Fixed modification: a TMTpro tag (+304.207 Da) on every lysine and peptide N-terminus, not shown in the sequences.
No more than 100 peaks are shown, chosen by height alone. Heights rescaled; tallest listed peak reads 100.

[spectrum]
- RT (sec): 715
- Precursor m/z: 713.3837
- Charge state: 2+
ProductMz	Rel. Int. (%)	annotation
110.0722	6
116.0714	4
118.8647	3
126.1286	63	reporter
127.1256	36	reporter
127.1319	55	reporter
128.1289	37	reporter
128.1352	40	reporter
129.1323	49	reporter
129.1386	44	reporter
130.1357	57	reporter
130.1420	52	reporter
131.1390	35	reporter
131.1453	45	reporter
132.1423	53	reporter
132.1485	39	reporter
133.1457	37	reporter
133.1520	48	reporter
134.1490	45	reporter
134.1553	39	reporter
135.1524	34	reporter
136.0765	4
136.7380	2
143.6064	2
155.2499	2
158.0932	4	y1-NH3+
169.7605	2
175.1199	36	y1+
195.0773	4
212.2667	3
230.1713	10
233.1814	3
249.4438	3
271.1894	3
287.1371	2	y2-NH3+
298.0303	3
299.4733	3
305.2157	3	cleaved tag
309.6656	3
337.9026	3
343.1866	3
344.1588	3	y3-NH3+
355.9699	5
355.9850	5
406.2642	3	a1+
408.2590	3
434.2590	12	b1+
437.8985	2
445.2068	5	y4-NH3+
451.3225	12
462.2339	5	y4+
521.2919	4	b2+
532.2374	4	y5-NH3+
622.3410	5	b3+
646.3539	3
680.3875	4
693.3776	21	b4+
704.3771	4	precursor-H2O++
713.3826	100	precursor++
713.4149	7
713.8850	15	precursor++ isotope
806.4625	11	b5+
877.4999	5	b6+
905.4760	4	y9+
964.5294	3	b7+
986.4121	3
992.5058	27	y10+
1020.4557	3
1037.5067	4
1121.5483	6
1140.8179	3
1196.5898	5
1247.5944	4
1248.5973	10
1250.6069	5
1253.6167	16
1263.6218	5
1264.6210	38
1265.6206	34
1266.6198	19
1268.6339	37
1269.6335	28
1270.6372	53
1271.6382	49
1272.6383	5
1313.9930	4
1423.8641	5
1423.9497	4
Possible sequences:
1) ESTALASTGER (near certain)
PTMs: only the fixed ones; Chemical formula: C52[13C]7H101N15[15N]2O23; Matched intensity: 71%; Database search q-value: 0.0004; From protein: PHD finger protein 3 (Phf3, B2RQG2); Organism: Mus musculus; Observed mass: 1424.753 Da; Residues the ladder does not order: T8-E10

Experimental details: Material from Mus musculus was analysed. Conditions of this sample: run type: fraction series; material: white adipose tissue; fraction: basic pH reverse phase fraction 12. Proteolysis: trypsin. Note that the data were acquired on Q Exactive HF with HCD fragmentation.